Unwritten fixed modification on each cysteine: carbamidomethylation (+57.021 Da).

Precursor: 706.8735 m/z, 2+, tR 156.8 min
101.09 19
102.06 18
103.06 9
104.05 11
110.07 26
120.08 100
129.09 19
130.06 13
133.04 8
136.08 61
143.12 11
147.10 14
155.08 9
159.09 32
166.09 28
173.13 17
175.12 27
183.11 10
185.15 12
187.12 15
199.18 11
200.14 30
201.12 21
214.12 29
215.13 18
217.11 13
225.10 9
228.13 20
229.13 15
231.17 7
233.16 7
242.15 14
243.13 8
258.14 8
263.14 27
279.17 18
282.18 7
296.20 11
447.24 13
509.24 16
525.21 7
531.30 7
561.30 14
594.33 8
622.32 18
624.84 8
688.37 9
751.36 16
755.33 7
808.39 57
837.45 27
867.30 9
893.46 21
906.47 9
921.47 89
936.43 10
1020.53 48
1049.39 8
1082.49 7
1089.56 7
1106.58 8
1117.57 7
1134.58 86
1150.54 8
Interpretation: LEEHLEGIVNIF
ID confidence: 0.99
Other possibilities: none found
Formula: C65H101N15O20; Precursor error: -1.6 ppm; Protein: Protein S100-A12 (S100A12, P80511); Residues: 4-15; Taxon: Homo sapiens; Residues whose order the peaks leave open: L1-E2, E3-H4
Ion assignments: [(120.08, "immonium F"), (921.47, "b8"), (1134.58, "b10"), (808.39, "b7"), (1020.53, "b9"), (200.14, "internal-NI-CO"), (214.12, "internal-VN"), (166.09, "y1"), (110.07, "immonium H"), (228.13, "internal-NI"), (279.17, "y2"), (102.06, "immonium E"), (622.32, "b5"), (509.24, "b4"), (751.36, "b6"), (594.33, "a5"), (243.13, "b2")]

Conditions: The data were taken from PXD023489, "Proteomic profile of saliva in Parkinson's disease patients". Source organism: Homo sapiens. Saliva in urea buffer, reduced with TCEP, alkylated with IAA, SP3 bead cleanup, trypsin/Lys-C digestion; nanoAcquity BEH C18 nanoLC (160 min gradient) coupled to Q Exactive, data-dependent top-12, label-free. Sample details: material: saliva. Proteins were subjected to digestion with trypsin. MS instrument: Q Exactive.